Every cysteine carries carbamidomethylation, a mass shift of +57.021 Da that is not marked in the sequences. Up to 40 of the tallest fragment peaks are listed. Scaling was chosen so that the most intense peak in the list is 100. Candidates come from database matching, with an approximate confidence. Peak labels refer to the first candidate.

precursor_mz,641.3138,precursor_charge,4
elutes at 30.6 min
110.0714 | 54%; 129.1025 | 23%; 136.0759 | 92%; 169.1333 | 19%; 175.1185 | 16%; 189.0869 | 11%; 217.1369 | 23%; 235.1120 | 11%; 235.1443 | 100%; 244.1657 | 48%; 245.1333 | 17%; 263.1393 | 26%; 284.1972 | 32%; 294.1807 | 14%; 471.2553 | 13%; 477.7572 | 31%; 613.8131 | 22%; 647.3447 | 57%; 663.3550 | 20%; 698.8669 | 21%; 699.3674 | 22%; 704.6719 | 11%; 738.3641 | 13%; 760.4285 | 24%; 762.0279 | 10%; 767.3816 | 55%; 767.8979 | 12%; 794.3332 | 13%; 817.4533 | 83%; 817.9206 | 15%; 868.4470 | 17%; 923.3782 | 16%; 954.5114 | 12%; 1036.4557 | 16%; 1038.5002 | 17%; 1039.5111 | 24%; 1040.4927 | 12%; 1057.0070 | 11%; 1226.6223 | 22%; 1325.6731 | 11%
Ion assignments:
  110.07 imm H
  136.08 imm Y
  175.12 y1
  189.09 int. ST
  235.14 a2
  245.13 b2-H2O
  263.14 b2
  477.76 y10++
  613.81 y14++
  647.34 y7
  663.36 y15++
  698.87 y16++
  699.37 y16++ 13C
  704.67 y22+++
  738.36 y23+++
  760.43 y8
  767.38 y24+++
  817.45 y9
  817.92 y18++
  868.45 y19++
  954.51 y10
  1057.01 b22-H2O++
  1226.62 y14
  1325.67 y15
Sequence: VYSTNDFTTHAVGGSAHGIGGTLGSR
Confidence: 99%
Protein match: Desmocollin-2 (DSC2, P33545)
Protein positions: 701-726

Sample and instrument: Sample organism: Bos taurus. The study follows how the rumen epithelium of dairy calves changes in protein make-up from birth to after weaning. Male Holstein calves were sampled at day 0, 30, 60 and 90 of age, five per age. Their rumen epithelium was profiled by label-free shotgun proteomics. Sample conditions: strain: Holstein; material: rumen epithelium. For digestion, trypsin was used. Spectra from Q Exactive HF, fragmentation method HCD.